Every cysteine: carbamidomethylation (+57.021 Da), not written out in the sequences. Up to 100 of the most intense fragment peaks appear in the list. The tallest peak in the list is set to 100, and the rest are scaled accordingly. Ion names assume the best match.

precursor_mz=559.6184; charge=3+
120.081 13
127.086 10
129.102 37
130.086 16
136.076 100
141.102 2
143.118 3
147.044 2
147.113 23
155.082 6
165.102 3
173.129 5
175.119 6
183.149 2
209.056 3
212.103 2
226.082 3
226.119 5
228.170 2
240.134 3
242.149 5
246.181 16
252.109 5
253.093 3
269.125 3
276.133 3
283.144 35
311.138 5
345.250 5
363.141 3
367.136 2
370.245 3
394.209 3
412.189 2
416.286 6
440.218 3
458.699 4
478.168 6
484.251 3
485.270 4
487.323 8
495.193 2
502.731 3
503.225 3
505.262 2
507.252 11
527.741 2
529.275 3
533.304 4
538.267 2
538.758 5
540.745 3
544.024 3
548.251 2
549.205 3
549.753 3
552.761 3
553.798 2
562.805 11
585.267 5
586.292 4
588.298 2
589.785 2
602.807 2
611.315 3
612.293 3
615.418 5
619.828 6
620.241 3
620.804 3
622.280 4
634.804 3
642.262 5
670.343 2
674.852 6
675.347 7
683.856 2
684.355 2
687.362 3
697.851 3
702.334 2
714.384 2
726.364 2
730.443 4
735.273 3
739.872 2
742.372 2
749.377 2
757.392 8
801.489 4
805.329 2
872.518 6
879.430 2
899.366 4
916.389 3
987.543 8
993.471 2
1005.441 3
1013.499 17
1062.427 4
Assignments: 136.076 imm(Y); 129.102 y1-H2O; 283.144 a2; 147.113 y1; 130.086 y1-NH3; 246.181 y2; 120.081 imm(F); 562.805 y11(2+); 987.543 y10; 487.323 y5; 757.392 y14(2+); 675.347 y13-NH3(2+); 674.852 y13-H2O(2+); 416.286 y4; 619.828 y12(2+); 872.518 y9; 615.418 y6; 311.138 b2; 173.129 y3(2+); 252.109 int(NH); 242.149 int(AAV); 345.250 y3; 485.270 y10-H2O(2+); 730.443 y7; 622.280 b11-H2O(2+); 1062.427 b9; 801.489 y8; 276.133 int(FQ); 370.245 int(KAAV); 611.315 y12-NH3(2+); 253.093 int(HD); 684.355 y13(2+) iso1; 683.856 y13(2+); 505.262 y14(3+); 367.136 int(NHD); 553.798 y11-H2O(2+); 495.193 int(QNHD); 805.329 b6; 228.170 y2-H2O
Best match: YFQNHDAADKAAVVK (almost certain, 99%)
Mods: none | Elemental formula: C75H113N21O23 | Calculated mass: 1675.8318 Da | Matched intensity: 64% | Cleavages seen: 14 of 14 | Protein: Heterogeneous nuclear ribonucleoprotein A0 (HNRNPA0, Q13151) | Position in protein: 145-159 | Protein's organism: Homo sapiens | Neutral mass: 1675.833 Da | Residues whose order the peaks leave open: none

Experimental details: Organism of origin: Homo sapiens. Recorded for this sample: clinical group: histologically normal; time: fetal; material: testis; extract: basic reversed-phase peptide fractionation; method: basic reversed-phase fractionation, LTQ Orbitrap Elite; fraction: 23. These are HCD spectra.